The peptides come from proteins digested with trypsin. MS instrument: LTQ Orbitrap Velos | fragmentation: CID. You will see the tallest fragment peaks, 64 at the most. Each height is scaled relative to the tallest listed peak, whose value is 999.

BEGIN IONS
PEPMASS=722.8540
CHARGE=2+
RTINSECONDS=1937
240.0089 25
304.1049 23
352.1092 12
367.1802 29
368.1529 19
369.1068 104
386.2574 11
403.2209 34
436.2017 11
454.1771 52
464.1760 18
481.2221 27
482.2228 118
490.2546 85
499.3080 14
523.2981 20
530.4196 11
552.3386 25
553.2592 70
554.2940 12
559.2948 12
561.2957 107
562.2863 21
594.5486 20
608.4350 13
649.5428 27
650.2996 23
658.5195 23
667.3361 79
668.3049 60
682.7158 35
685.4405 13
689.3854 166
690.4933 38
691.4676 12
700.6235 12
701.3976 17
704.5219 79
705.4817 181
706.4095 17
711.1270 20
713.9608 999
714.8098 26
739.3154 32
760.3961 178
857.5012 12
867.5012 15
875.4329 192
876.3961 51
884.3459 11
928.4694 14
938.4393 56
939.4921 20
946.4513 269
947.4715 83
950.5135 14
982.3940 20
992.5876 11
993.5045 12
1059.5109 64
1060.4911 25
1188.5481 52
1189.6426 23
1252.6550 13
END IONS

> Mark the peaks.
b3-H2O = 368.1529, y3 = 403.2209, b4-H2O = 481.2221, b4-NH3 = 482.2228, y4 = 490.2546, b5-NH3 = 553.2592, y5 = 561.2957, y12-NH3 2+ = 650.2996, b6-NH3 = 668.3049, b7-NH3 = 739.3154, y7 = 760.3961, y8 = 875.4329, y9-H2O = 928.4694, b9-NH3 = 938.4393, y9 = 946.4513, y10 = 1059.5109, y11 = 1188.5481

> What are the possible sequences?
#1 QQEIADAQASVER | 99%